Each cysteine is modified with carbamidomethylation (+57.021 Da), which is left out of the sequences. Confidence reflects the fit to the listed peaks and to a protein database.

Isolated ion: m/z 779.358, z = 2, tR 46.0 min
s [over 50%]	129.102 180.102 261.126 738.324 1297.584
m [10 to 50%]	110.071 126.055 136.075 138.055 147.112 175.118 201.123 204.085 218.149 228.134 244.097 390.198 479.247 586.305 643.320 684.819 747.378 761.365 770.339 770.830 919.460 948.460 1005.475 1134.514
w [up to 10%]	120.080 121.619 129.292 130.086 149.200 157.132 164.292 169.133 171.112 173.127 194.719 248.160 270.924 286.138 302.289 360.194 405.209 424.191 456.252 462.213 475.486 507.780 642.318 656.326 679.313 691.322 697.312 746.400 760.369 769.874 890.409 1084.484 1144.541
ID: IM[+15.9949]YEGADASTLNEK
Posterior probability: 90%
Modified residues: oxidation on M2
Calculated mass: 1556.7028 Da
Bond coverage: 6 of 13
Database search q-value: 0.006
Measured neutral mass: 1556.701 Da
Residues whose order the peaks leave open: I1-M2, A6-L11, N12-E13
Identified fragments: 129.102 -> y1-H2O | 130.086 -> y1-NH3 | 136.075 -> imm Y | 147.112 -> y1 | 261.126 -> b2 | 390.198 -> y3 | 424.191 -> b3 | 770.339 -> parent-H2O^2 | 948.460 -> y9 | 1005.475 -> y10 | 1134.514 -> y11 | 1297.584 -> y12

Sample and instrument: The protein sample was treated with trypsin for digestion.